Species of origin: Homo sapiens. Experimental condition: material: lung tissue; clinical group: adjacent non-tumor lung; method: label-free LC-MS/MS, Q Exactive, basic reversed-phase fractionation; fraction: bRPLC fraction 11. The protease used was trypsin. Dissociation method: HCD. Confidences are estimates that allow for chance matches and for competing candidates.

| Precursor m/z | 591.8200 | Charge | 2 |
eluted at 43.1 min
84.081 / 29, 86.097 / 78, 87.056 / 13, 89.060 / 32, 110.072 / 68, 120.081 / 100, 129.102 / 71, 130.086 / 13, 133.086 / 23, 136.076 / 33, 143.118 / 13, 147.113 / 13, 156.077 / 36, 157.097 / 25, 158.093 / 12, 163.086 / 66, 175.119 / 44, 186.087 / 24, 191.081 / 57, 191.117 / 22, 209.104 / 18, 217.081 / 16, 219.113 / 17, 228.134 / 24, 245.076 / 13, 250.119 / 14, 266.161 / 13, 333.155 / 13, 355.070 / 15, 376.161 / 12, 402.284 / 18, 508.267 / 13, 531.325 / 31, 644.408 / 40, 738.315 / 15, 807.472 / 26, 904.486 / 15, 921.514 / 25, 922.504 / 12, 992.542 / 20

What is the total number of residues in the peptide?
The peptide is 9 residues long.

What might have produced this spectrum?
[Carbamyl]-FANYIEKVR, probability 99%

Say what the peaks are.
[(84.081, "immonium K-NH3"), (86.097, "immonium L/I"), (87.056, "immonium N"), (120.081, "immonium F"), (136.076, "immonium Y"), (158.093, "y1-NH3"), (163.086, "a1"), (175.119, "y1"), (186.087, "int(AN)"), (191.081, "b1"), (376.161, "b3"), (402.284, "y3"), (531.325, "y4"), (644.408, "y5"), (807.472, "y6"), (904.486, "y7-NH3"), (921.514, "y7")]

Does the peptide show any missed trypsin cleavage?
Yes; the enzyme missed 1, after K7.